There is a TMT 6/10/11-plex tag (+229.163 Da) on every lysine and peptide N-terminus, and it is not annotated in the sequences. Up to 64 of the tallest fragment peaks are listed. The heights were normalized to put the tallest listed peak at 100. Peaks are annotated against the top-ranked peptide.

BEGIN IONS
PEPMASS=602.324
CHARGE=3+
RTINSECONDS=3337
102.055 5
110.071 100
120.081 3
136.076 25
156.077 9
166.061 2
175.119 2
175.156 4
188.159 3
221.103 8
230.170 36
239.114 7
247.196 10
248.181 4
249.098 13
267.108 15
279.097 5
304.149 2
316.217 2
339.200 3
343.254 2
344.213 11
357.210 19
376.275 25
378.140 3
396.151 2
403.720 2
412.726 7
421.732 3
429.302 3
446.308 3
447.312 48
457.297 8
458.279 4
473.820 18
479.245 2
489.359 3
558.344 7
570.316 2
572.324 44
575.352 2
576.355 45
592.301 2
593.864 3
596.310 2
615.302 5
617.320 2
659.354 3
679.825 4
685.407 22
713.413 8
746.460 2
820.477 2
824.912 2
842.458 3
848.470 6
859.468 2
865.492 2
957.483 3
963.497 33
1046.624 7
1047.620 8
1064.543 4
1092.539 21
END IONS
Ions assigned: 110.071 = immonium H | 447.312 = y2 | 576.355 = y3 | 572.324 = b3 | 230.170 = tag ion | 963.497 = b6 | 136.076 = immonium Y | 376.275 = y1 | 685.407 = b4 | 1092.539 = b7 | 357.210 = y4++ | 267.108 = int(EH) | 249.098 = int(EH-H2O) | 344.213 = b1 | 713.413 = y4 | 457.297 = b2 | 412.726 = y5-H2O++ | 239.114 = int(EH-CO) | 558.344 = y3-H2O | 848.470 = b5 | 615.302 = b8++ | 102.055 = immonium E | 279.097 = int(YD) | 1064.543 = a7 | 679.825 = b9++ | 429.302 = a2 | 842.458 = y5 | 957.483 = y6 | 378.140 = int(EHE-H2O) | 421.732 = y5++ | 396.151 = int(EHE) | 479.245 = y6++ | 596.310 = p-H2O+++ | 617.320 = y8++ | 820.477 = a5 | 316.217 = a1
Proposed peptide: NLDLYDEHEAK 99%
Modified residues: only the fixed ones
Intensity explained: 83%
Backbone bonds with an ion: 10 of 10
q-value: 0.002
Order taken from the database: none

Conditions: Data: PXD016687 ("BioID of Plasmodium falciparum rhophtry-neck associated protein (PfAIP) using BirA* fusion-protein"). The sample was taken from Plasmodium falciparum. The sample: material: schizont-infected erythrocytes; genotype: PfAIP-2xFKBP-GFP with mCherry-FRB-BirA* ligase; extract: streptavidin enrichment of biotinylated proteins; method: TMT labelling, nanoLC-MS/MS Q Exactive Plus, positive DDA; mixed samples: rapalog-treated and untreated. The protein sample was treated with trypsin for digestion.